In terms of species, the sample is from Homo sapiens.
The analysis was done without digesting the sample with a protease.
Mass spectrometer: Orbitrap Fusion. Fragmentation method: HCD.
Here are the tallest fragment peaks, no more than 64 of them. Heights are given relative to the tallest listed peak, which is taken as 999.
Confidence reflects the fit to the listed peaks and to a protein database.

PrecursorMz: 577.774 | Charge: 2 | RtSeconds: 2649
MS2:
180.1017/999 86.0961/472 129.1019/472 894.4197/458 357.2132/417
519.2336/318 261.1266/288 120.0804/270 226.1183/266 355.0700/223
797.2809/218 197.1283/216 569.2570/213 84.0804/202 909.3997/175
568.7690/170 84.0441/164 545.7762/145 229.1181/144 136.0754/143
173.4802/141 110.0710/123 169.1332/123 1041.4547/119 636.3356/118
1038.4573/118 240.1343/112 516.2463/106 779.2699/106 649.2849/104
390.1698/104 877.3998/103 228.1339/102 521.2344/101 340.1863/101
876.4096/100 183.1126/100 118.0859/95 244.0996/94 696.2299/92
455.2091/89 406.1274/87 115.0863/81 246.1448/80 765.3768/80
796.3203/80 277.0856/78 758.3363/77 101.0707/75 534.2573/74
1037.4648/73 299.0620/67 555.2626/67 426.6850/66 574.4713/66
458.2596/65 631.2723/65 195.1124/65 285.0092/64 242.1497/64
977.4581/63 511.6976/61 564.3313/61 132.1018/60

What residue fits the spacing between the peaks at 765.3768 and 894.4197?
Gap of 129.0429 observed, consistent with residue mass 129.0426 for glutamate (E).

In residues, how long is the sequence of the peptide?
The peptide is 9 residues long.

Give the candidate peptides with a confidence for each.
1. LM(ox)EEKFDQV, very high

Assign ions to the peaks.
y1 = 118.0859, y2 = 246.1448, y5 = 636.3356, y6 = 765.3768, y7 = 894.4197, y8 = 1041.4547, y8^2 = 521.2344, b2 = 261.1266, b3 = 390.1698, b7 = 909.3997, b7^2 = 455.2091, b8 = 1037.4648, b8^2 = 519.2336, y2-H2O = 228.1339, y2-NH3 = 229.1181, y7-H2O = 876.4096, y7-NH3 = 877.3998, y8-CH4SO = 977.4581, b2-CH4SO = 197.1283, parent-CH4SO^2 = 545.7762, parent-H2O^2 = 568.7690, parent-NH3^2 = 569.2570, internal M(ox)EE = 406.1274, internal EEKF = 534.2573, imm E-H2O = 84.0441, imm K-NH3 = 84.0804, imm L/I = 86.0961, imm Q = 101.0707, imm F = 120.0804

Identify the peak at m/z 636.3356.
mz=636.3356; ion=y5; description=the last 5 residues (KFDQV), charge 1+

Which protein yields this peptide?
Serine/threonine-protein kinase mTOR (MTOR, P42345), residues 365 to 373.